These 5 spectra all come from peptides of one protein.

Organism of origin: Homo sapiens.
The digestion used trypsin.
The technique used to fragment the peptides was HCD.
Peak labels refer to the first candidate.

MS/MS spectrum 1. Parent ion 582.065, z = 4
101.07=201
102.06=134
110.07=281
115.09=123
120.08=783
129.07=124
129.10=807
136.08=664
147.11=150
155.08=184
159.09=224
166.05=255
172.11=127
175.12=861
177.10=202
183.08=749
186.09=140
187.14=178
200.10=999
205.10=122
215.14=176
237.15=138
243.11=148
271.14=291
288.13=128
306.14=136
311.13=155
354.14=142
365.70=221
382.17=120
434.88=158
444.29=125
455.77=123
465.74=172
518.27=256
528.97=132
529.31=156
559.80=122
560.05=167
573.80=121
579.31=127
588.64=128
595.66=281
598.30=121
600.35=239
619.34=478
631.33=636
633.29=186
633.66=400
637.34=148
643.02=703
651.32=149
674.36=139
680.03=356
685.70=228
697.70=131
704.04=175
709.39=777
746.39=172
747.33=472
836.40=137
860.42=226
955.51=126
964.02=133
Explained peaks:
- y1, 175.12
- y4^2, 237.15
- y6^2, 365.70
- y8^2, 465.74
- y13^3, 528.97
- y15^3, 595.66
- y16^3, 619.34
- y17^2, 964.02
- y17^3, 643.02
- y18^3, 685.70
- y19^3, 709.39
- b2, 200.10
- b3, 271.14
- y17-NH3^2, 955.51
- b2-NH3, 183.08
- b4-NH3, 382.17
- a2, 172.11
- imm Q, 101.07
- imm E, 102.06
- y13^3 isotope, 529.31
First choice: AQAQAAAEKLRKEAEQEAARR (0.99)

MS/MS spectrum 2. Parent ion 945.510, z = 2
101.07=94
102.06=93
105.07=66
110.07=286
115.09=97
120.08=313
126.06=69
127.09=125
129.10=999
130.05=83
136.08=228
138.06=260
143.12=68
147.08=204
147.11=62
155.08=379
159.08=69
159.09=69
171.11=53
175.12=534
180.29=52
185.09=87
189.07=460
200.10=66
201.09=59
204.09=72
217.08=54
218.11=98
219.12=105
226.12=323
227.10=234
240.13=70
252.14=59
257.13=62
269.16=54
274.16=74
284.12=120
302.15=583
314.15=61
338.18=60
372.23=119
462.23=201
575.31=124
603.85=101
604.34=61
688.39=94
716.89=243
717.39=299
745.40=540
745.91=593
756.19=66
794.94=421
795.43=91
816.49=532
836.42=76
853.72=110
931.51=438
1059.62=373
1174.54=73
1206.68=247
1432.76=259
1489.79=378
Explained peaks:
- y1, 175.12
- y4, 462.23
- y5, 575.31
- y6, 688.39
- y7, 816.49
- y8, 931.51
- y9, 1059.62
- y10, 1206.68
- y10^2, 603.85
- y12, 1432.76
- y12^2, 716.89
- y13, 1489.79
- y13^2, 745.40
- y14^2, 794.94
- b2, 189.07
- b3, 302.15
- a3, 274.16
- GP-CO internal, 127.09
- GI-CO internal, 143.12
- GP internal, 155.08
- SA internal, 159.08
- GI internal, 171.11
- AE internal, 201.09
- PE internal, 227.10
- GPE internal, 284.12
- imm E, 102.06
- imm F, 120.08
- y12^2 isotope, 717.39
- y13^2 isotope, 745.91
First choice: MGIVGPEFKDKLLSAER (0.99)

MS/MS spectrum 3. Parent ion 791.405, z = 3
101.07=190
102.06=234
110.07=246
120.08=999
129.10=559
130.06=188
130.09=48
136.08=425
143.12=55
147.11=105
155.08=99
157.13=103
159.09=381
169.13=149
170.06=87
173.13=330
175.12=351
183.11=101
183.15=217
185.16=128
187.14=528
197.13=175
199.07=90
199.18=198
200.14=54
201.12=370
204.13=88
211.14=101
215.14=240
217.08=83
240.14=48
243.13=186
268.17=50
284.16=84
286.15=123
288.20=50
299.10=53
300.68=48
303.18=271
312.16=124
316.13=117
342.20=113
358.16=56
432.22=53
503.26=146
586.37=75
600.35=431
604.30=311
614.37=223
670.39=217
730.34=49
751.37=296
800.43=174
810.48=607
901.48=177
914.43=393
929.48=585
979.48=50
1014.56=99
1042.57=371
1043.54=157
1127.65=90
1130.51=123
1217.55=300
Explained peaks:
- y1, 175.12
- y2, 303.18
- y3, 432.22
- y4, 503.26
- y5, 604.30
- y6, 751.37
- y7, 914.43
- y9, 1130.51
- y10, 1217.55
- b6, 614.37
- b7, 800.43
- b8, 929.48
- b9, 1042.57
- y2-NH3, 286.15
- a8, 901.48
- a9, 1014.56
- TV-CO internal, 173.13
- TV-H2O internal, 183.11
- SE-H2O internal, 199.07
- TV internal, 201.12
- EL-CO internal, 215.14
- SE internal, 217.08
- EL internal, 243.13
- WE internal, 316.13
- imm Q, 101.07
- imm E, 102.06
- imm F, 120.08
- imm Y, 136.08
- imm W, 159.09
First choice: GRTVTVWELISSEYFTAEQR (0.99)

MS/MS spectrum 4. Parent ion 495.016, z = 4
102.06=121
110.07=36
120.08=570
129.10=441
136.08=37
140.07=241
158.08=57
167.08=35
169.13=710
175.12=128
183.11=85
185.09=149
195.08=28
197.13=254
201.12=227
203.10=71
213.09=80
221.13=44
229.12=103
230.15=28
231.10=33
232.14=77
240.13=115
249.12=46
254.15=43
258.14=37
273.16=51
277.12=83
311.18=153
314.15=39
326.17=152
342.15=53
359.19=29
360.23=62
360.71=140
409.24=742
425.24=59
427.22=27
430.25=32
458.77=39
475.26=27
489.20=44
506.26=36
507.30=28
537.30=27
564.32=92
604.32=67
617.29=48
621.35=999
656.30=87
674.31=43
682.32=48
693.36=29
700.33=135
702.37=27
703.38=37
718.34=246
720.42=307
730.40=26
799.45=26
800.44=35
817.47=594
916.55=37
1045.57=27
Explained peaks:
- y1, 175.12
- y2, 232.14
- y3, 360.23
- y4, 507.30
- y5, 564.32
- y6, 621.35
- y6^2, 311.18
- y7, 720.42
- y7^2, 360.71
- y8, 817.47
- y8^2, 409.24
- y8^3, 273.16
- y9^2, 458.77
- y10, 1045.57
- y15^2, 800.44
- b2, 231.10
- y6-NH3, 604.32
- y7-NH3, 703.38
- b2-H2O, 213.09
- b4-H2O, 489.20
- b5-H2O, 617.29
- b6-H2O, 718.34
- a1, 102.06
- a2, 203.10
- PV-CO internal, 169.13
- PV internal, 197.13
- VE-CO internal, 201.12
- TF-CO internal, 221.13
- VE internal, 229.12
- KT internal, 230.15
- EK-H2O internal, 240.13
- TF internal, 249.12
- PVG internal, 254.15
- EK internal, 258.14
- FE internal, 277.12
- PVE internal, 326.17
- EKT internal, 359.19
- PVEV internal, 425.24
- TPVE internal, 427.22
- TFEK internal, 506.26
- imm F, 120.08
First choice: ETFEKTPVEVPVGGFKGR (0.99)

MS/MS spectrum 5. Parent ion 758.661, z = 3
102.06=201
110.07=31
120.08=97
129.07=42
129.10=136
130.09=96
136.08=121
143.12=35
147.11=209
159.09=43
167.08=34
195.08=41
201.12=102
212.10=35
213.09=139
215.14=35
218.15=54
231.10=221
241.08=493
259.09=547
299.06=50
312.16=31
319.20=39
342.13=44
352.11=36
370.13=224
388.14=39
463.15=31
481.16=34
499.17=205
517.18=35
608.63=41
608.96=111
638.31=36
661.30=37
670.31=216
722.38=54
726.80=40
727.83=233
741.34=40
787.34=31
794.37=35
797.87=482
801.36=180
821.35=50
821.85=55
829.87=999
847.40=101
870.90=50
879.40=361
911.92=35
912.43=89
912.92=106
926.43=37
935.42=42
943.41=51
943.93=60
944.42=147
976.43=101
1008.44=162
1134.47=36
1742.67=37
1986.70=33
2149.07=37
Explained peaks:
- y1, 147.11
- y2, 218.15
- y3, 319.20
- y11^2, 670.31
- y12^2, 727.83
- y13^2, 801.36
- y14^2, 829.87
- y15^2, 879.40
- y16^2, 943.93
- y17^2, 1008.44
- b2, 259.09
- b3, 388.14
- b4, 517.18
- y1-H2O, 129.10
- y1-NH3, 130.09
- y2-NH3, 201.12
- y11-CH4SO^2, 638.31
- y11-H2O^2, 661.30
- y14-CH4SO^2, 797.87
- y14-NH3^2, 821.35
- y15-CH4SO^2, 847.40
- y15-NH3^2, 870.90
- y16-NH3^2, 935.42
- b2-H2O, 241.08
- b3-H2O, 370.13
- b4-H2O, 499.17
- a1, 102.06
- a2, 231.10
- imm F, 120.08
- imm W, 159.09
- y14-NH3^2 isotope, 821.85
First choice: EEEEVGFDWSDRNTNM[Oxidation]TAK (0.99)

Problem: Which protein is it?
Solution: Plectin (PLEC, Q15149).